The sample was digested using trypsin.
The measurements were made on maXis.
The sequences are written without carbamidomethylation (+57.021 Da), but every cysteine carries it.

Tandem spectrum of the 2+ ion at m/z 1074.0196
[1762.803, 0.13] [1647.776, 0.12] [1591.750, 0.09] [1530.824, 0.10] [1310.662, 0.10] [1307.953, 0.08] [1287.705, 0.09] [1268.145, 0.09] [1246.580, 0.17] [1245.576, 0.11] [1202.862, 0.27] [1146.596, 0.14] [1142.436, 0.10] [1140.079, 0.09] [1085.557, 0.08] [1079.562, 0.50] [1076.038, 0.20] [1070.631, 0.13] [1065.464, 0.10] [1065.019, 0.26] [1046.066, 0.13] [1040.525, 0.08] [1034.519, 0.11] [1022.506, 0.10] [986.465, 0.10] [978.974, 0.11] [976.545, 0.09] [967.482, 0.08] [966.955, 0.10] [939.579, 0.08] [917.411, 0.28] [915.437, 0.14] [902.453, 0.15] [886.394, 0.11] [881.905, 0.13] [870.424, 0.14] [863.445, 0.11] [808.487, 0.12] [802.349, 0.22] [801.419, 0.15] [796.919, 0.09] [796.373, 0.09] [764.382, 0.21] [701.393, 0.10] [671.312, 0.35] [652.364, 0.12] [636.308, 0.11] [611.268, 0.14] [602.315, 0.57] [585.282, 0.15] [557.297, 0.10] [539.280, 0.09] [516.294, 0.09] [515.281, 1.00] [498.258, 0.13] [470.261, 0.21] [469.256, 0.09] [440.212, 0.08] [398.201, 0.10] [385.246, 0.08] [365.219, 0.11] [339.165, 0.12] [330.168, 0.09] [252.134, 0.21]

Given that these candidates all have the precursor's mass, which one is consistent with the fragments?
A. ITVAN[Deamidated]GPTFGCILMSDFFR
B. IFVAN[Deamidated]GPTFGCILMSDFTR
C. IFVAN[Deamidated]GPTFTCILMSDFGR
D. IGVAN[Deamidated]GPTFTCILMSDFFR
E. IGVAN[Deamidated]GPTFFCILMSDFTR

A, peptide ITVAN[Deamidated]GPTFGCILMSDFFR. Series b and y, matched ions: 13 for A, 1 for B, 1 for C, 4 for D and 0 for E.

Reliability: 95%
Assignments: b4 = 385.246; y3 = 469.256; b6-H2O = 539.280; b6 = 557.297; y5 = 671.312; y6 = 802.349; y15^2+ = 881.905; b9 = 902.453; y7 = 915.437; y16^2+ = 917.411; y17^2+ = 966.955; parent-H2O^2+ = 1065.019; y10 = 1245.576; y14 = 1647.776; y15 = 1762.803